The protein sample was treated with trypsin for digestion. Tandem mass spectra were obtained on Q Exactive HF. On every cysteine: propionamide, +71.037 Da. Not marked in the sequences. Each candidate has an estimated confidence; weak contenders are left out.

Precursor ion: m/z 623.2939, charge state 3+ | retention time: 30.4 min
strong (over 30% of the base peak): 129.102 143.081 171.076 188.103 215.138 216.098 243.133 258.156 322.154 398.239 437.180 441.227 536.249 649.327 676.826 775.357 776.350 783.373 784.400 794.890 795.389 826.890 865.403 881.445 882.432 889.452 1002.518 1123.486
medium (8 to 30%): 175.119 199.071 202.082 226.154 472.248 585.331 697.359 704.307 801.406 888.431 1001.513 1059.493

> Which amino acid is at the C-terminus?
That is arginine (R).

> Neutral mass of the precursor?
From (m/z − 1.00728) × 3 we get 1866.860 Da.

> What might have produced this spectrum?
NTSNVTKEESELVDM(ox)R, high, 99%

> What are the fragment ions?
y1 175.119, a2 188.103, b2-NH3 199.071, b2 216.098, y2-CH4SO 258.156, y2 322.154, y3 437.180, y4-CH4SO 472.248, y4 536.249, y5-CH4SO 585.331, y5 649.327, y11^2 676.826, y13^2 783.373, y14-CH4SO^2 794.890, y14-CH4SO^2 iso1 795.389, y7-CH4SO 801.406, y14^2 826.890, y7 865.403, y9-CH4SO 1059.493, y9 1123.486

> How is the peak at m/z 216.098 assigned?
Peak at m/z 216.098, assigned b2: the first 2 residues (NT), charge 1+.

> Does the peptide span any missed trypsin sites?
1 missed: after K7.

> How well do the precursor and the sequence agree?
Computed m/z 623.2949, giving -1.6 ppm error.